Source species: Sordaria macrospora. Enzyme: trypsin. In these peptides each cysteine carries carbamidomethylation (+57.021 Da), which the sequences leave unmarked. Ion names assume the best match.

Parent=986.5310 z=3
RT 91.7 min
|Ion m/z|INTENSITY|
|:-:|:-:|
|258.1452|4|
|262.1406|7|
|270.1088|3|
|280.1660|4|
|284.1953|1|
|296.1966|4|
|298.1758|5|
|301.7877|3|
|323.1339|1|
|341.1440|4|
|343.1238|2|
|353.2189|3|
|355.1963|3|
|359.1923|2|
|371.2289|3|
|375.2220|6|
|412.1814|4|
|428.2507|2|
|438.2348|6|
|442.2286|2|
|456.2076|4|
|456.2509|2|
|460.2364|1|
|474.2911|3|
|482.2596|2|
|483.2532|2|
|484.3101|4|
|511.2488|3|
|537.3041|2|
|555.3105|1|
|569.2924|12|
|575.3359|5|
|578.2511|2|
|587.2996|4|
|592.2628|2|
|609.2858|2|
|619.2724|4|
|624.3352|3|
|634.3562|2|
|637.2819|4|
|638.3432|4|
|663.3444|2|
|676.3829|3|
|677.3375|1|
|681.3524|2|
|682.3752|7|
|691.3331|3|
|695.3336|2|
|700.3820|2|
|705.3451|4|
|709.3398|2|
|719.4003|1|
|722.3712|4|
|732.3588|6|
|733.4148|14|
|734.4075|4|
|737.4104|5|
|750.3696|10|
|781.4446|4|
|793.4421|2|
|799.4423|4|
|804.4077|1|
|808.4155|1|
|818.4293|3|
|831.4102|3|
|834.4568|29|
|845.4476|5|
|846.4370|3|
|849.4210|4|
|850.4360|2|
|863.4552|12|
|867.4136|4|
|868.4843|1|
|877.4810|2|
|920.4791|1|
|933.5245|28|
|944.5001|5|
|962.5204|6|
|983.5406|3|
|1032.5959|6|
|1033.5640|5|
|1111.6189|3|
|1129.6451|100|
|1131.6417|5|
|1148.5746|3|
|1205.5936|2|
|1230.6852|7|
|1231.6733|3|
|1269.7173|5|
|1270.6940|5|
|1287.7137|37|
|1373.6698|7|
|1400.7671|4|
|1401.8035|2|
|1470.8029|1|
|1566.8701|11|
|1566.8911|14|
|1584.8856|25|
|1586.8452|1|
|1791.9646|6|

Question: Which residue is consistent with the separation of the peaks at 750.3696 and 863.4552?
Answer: The gap comes to 113.0856. The residue that fits is leucine or isoleucine (L/I), residue mass 113.0841.

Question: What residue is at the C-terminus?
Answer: K = lysine.

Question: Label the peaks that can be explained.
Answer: 262.14: y2 | 375.22: y3 | 474.29: y4 | 575.34: y5 | 676.38: y6 | 733.41: y7 | 834.46: y8 | 933.52: y9 | 1032.60: y10 | 1129.65: y11 | 1230.69: y12 | 1287.71: y13 | 1584.89: y16 | 637.28: b6 | 750.37: b7 | 863.46: b8 | 962.52: b9 | 1033.56: b10 | 1148.57: b11 | 1205.59: b12 | 1373.67: b14 | 1111.62: y11-H2O | 1269.72: y13-H2O | 1270.69: y13-NH3 | 1470.80: y15-NH3 | 1566.87: y16-H2O | 868.48: y18-NH3^2+ | 1791.96: y19-H2O | 619.27: b6-H2O | 732.36: b7-H2O | 845.45: b8-H2O | 944.50: b9-H2O | 609.29: a6 | 722.37: a7 | 258.15: internal SGL | 270.11: internal DGP | 280.17: internal PSL-H2O | 284.20: internal GLL | 296.20: internal PVV | 298.18: internal PSL | 341.14: internal ADGP | 355.20: internal PSLG | 359.19: internal SLGT | 371.23: internal SGLL | 555.31: internal PVVTGT

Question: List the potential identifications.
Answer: {"YSESGLLLVADGPAPSLGTPVVTGTTVIDK": 0.99}